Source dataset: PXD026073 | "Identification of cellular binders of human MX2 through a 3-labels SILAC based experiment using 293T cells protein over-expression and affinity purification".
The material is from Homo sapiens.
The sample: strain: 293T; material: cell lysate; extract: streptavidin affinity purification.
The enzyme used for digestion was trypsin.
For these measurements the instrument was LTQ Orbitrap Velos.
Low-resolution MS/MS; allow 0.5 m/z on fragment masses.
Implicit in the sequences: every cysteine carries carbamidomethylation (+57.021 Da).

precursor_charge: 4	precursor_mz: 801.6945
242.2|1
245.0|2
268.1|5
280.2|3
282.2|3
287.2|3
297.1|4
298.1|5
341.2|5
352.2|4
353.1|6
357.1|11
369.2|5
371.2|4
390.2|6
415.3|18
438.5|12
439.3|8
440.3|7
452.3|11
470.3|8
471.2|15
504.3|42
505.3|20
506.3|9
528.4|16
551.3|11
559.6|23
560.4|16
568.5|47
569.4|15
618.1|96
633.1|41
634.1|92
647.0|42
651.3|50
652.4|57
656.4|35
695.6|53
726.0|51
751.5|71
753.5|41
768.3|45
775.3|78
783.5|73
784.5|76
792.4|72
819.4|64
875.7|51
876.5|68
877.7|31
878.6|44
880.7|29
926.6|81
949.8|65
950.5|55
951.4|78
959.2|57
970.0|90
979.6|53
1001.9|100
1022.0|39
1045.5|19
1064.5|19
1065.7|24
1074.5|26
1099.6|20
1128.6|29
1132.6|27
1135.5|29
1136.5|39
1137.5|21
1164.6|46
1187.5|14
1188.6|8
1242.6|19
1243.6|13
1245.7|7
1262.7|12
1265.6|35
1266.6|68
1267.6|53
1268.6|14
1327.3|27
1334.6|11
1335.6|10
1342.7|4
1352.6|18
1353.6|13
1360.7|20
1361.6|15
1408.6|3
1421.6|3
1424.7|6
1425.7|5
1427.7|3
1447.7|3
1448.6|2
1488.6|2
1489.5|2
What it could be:
1. SLQELFLAHILSPWGAEVK(+8.01)AEPVEVVAPR(+10.01) [99%]
Mods: a heavy SILAC label on K19 and a heavy SILAC label on R29
Elemental formula: C136[13C]12H233N31[15N]6O41
Monoisotopic mass: 3202.7509 Da
Protein: Poly [ADP-ribose] polymerase 1 (PARP1, P09874)
Location: 468-496
Measured neutral mass: 3202.749 Da
Order not fixed by the main ion series: S1-Q3, E4-L7, H9-L11, P13-E17, V18-K19, A20-E21, P28-R29
Marked peaks: y_2 at 282.2; y_3 at 353.1; y_7^2+ at 390.2; y_4 at 452.3; y_5 at 551.3; y_17^3+ at 618.1; y_12^2+ at 656.4; y_21^3+ at 768.3; y_8 at 876.5; y_8 13C at 877.7; y_17^2+ at 926.6; b_26^3+ at 951.4; y_26^3+ at 959.2; y_18^2+ at 970.0; b_19^2+ at 1064.5; b_10-NH3 at 1135.5; b_21^2+ at 1164.6; y_22^2+ at 1187.5; b_23^2+ at 1262.7; b_11 at 1265.6; b_24^2+ at 1327.3; b_12 at 1352.6; b_12 13C at 1353.6